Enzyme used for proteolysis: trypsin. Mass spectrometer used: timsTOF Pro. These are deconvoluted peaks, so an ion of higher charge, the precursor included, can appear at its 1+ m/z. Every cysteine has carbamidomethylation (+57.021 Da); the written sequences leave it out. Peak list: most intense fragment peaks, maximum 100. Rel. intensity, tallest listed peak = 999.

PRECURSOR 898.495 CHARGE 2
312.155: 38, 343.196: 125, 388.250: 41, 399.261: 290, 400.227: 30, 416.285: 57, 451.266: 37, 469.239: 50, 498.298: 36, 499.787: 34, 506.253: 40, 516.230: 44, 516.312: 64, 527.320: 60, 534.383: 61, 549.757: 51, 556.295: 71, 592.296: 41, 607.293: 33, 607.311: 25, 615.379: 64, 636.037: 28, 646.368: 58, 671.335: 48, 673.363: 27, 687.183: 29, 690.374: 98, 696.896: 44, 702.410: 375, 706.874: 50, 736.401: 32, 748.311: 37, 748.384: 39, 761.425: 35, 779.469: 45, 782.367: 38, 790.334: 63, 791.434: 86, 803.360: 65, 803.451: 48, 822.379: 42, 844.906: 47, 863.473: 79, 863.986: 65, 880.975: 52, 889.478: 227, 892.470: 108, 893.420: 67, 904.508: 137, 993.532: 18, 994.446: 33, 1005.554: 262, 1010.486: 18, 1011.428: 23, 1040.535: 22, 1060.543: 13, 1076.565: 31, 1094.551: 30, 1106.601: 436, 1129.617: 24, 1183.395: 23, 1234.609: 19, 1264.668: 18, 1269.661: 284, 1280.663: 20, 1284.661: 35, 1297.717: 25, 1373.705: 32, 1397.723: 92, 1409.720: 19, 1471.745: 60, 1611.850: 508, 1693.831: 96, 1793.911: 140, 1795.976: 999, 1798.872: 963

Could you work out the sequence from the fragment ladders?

The neutral mass is 1794.975 Da for the 2+ precursor at m/z 898.495.

In the y series, reading runs from the C-terminus and begins at water plus a proton (19.018):
y? 388.250: +369.232 = a gap, left open
y? 516.312: +128.062 = Q
y? 615.379: +99.067 = V
y? 702.410: +87.031 = S
y? 803.451: +101.041 = T
y? 904.508: +101.057 = T
y? 1005.554: +101.046 = T
y? 1106.601: +101.047 = T
y? 1269.661: +163.060 = Y
y? 1397.723: +128.062 = Q
y? 1611.850: +214.127 = perhaps L/I + T (order unknown)
Intact peptide (MH+) less the final y ion: 184.13 = perhaps A + L/I (order unknown)

b-ion series, N-terminus onward, starting at 1.007 (a proton):
b? 399.261: +398.254 = a gap, left open
b? 527.320: +128.059 = Q
b? 690.374: +163.054 = Y
b? 791.434: +101.060 = T
b? 892.470: +101.036 = T
b? 993.532: +101.062 = T
b? 1280.663: +287.131 = perhaps M + R, or T + W (order unknown)

That gives {184.13}{214.127}QYTTTTSVQ{369.232}; these steps do not settle the rest.

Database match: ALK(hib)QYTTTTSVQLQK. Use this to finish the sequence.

- AL: calculated 184.121, observed 184.13
- K(hib): calculated 214.132, observed 214.127
- LQK: calculated 369.238, observed 369.232
Calculated mass 1794.973 Da; observed 1794.975 Da.

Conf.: 90%
Peak assignments: K(hib)Q internal (343.196), y3 (388.250), b3 (399.261), y4-18 (498.298), y4 (516.312), b4 (527.320), y5 (615.379), b5-17 (673.363), b5 (690.374), y6 (702.410), b13(2+) (761.425), b6 (791.434), y7 (803.451), precursor-18(2+) (889.478), b7 (892.470), y8 (904.508), b8 (993.532), y9 (1005.554), b9-18 (1076.565), y10 (1106.601), y11 (1269.661), b11 (1280.663), y12 (1397.723), y13 (1611.850), precursor (1795.976)